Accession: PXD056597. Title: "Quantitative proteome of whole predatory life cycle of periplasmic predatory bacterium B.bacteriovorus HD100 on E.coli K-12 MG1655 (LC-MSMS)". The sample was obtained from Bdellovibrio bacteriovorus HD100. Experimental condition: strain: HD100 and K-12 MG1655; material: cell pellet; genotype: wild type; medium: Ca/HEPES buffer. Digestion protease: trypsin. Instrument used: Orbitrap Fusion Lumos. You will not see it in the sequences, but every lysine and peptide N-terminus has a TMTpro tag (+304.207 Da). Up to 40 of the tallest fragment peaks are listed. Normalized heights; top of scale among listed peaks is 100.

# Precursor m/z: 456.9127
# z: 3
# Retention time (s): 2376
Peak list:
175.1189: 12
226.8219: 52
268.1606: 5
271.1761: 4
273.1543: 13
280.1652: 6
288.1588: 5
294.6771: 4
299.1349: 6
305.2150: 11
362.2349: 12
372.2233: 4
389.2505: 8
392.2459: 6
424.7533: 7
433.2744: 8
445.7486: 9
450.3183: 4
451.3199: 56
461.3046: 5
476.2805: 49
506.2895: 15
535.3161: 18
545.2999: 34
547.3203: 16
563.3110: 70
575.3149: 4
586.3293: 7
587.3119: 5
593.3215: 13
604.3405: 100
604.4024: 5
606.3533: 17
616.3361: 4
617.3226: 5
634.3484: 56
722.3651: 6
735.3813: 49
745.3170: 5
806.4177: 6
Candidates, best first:
1. GNSAMGASTLR: very strong, 99%
Mods: only the fixed ones | Molecular formula: C49[13C]7H98N16[15N]2O19S | Calculated mass: 1367.7152 Da | Precursor mass error: +0.8 ppm | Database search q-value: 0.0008 | From protein: Uncharacterized protein (Bd0674, Q6MQ13) | Measured neutral mass: 1367.716 Da
Peak annotations: 175.1189 is y1, 389.2505 is y3, 547.3203 is y5, 604.3405 is y6, 735.3813 is y7, 806.4177 is y8, 362.2349 is b1, 476.2805 is b2, 563.3110 is b3, 634.3484 is b4, 271.1761 is y2-NH3, 372.2233 is y3-NH3, 586.3293 is y6-H2O, 587.3119 is y6-NH3, 545.2999 is b3-H2O, 616.3361 is b4-H2O, 617.3226 is b4-NH3, 535.3161 is a3, 606.3533 is a4, 305.2150 is cleaved tag